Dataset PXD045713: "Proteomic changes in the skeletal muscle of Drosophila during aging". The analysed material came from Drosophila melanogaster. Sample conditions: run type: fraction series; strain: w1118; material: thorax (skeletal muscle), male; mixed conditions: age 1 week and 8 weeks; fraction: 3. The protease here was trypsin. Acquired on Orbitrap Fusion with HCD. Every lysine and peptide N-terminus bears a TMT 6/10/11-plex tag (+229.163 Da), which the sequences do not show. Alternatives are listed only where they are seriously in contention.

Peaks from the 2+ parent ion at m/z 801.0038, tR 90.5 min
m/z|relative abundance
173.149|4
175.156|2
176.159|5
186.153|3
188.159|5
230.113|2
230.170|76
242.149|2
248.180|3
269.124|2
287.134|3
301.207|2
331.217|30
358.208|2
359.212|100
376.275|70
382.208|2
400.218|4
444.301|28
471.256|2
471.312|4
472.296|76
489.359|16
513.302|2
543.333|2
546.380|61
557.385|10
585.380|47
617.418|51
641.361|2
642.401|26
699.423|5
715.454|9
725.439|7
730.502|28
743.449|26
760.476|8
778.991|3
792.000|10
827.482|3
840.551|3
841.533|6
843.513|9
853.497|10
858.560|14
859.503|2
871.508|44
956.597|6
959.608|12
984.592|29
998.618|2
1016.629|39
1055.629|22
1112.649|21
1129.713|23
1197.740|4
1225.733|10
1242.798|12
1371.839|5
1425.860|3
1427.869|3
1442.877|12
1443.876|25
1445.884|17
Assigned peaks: 376.275 (y1 +K), 489.359 (y2 +I), 546.380 (y3 +G), 617.418 (y4 +A), 730.502 (y5 +L), 858.560 (y6 +Q), 959.608 (y7 +T), 1016.629 (y8 +G), 1129.713 (y9 +L), 1242.798 (y10 +I), 359.212 (b1 +E), 472.296 (b2 +I), 585.380 (b3 +L), 642.401 (b4 +G), 743.449 (b5 +T), 871.508 (b6 +Q), 984.592 (b7 +L), 1055.629 (b8 +A), 1112.649 (b9 +G), 1225.733 (b10 +I), 841.533 (y6-NH3), 998.618 (y8-H2O), 725.439 (b5-H2O), 853.497 (b6-H2O), 331.217 (a1), 444.301 (a2), 557.385 (a3), 715.454 (a5), 843.513 (a6), 956.597 (a7), 1197.740 (a10), 792.000 (precursor-H2O^2), 230.113 (int(TQ)), 242.149 (int(QL)), 269.124 (int(GTQ-H2O)), 287.134 (int(GTQ)), 400.218 (int(LGTQ)), 230.170 (cleaved tag)
Assignment: EILGTQLAGIK (99%)
Formula: C67[13C]8H131N15[15N]2O20
Mass error: -2.2 ppm
Intensity explained: 88%
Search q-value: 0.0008
Measured neutral mass: 1599.993 Da